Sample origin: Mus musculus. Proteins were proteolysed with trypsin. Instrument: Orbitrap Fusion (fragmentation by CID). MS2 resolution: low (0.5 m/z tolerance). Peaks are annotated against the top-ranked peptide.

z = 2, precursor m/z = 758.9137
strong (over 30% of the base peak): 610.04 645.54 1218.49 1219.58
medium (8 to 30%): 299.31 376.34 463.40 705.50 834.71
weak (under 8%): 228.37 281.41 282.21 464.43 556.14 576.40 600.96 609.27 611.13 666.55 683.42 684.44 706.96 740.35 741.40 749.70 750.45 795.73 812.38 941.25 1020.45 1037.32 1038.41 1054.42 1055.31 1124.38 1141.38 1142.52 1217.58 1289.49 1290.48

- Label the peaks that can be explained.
  376.34 y1 +K[TMT6plex]
463.40 y2 +S
576.40 y3 +L
705.50 y4 +E
834.71 y5 +E
1020.45 y6 +W
1218.49 y8 +PT
610.04 y8(2+)
645.54 y9(2+) +A
228.37 b2 +NL
299.31 b3 +A
683.42 b6 +PTW
812.38 b7 +E
1054.42 b9 +EL
600.96 y8-18(2+)
282.21 b3-17
666.55 b6-17
464.43 y2+i
684.44 b6+i
1055.31 b9+i
1219.58 y8+i

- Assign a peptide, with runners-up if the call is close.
    NLAPTWEELSK[TMT6plex], 99%

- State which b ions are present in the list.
  b2, b3, b6, b7 and b9.

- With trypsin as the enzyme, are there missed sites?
  Zero missed sites.

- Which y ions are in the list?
  y1, y2, y3, y4, y5, y6, y8 and y9.

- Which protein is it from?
  Thioredoxin domain-containing protein 5 (Txndc5, Q91W90), residues 340 to 350.